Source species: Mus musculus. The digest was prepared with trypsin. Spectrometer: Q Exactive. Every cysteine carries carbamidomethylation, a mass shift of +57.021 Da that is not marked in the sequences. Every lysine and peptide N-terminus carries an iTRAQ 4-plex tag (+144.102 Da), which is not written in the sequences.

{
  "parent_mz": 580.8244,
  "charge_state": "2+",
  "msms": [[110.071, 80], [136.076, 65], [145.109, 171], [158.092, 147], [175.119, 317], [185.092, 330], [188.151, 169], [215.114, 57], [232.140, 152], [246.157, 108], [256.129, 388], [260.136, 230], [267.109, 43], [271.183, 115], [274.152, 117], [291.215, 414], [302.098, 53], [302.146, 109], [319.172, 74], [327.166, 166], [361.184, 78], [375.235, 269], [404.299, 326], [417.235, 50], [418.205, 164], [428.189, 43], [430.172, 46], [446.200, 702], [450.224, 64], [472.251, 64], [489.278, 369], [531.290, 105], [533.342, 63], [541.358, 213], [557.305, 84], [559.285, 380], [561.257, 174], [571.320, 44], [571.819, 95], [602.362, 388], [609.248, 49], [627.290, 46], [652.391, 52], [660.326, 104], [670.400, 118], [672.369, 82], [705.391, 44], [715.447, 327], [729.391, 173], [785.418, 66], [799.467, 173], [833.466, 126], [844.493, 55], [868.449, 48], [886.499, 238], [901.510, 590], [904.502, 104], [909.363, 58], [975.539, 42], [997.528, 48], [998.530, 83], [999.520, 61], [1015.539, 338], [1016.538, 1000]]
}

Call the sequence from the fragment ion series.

Precursor record: m/z 580.8244 | charge 2+ | neutral mass 1159.634 Da.

y series | from C-terminus | start H2O + H+ (19.018):
y1 175.119: +156.101 = R
y2 232.140: +57.021 = G
y3 319.172: +87.032 = S
y5 489.278: +170.106 = perhaps A + V, or G + L/I (order unknown)
y6 602.362: +113.084 = L/I
y7 715.447: +113.085 = L/I
y8 844.493: +129.046 = E
y9 901.510: +57.017 = G
Gap from the last y ion to MH+: 259.13 = D with the terminal +144.10

From a start of one proton (1.007), the b ions read from the N-terminal end:
b1 260.136: +259.129 = D with the terminal +144.10
b ion 446.200: +186.064 = perhaps W, or A + D, or E + G (order unknown)
b ion 559.285: +113.085 = L/I
b ion 672.369: +113.084 = L/I
b ion 729.391: +57.022 = G

From b 729.391, y 319.172 and the neutral mass: 113.09 = L/I

The peptide in the match is DGEIIGLSGR, at 1159.632 Da by calculation. The steps do not tell L from I, so the letters chosen there are not shown by the ladders.

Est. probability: 99%
Annotated peaks:
145.109 whole tag
158.092 y1-17
175.119 y1
215.114 y2-17
232.140 y2
260.136 b1
302.146 y3-17
319.172 y3
418.205 a3
428.189 b3-18
446.200 b3
472.251 y5-17
489.278 y5
531.290 a4
559.285 b4
571.819 p-18(2+)
602.362 y6
672.369 b5
715.447 y7
729.391 b6
844.493 y8
901.510 y9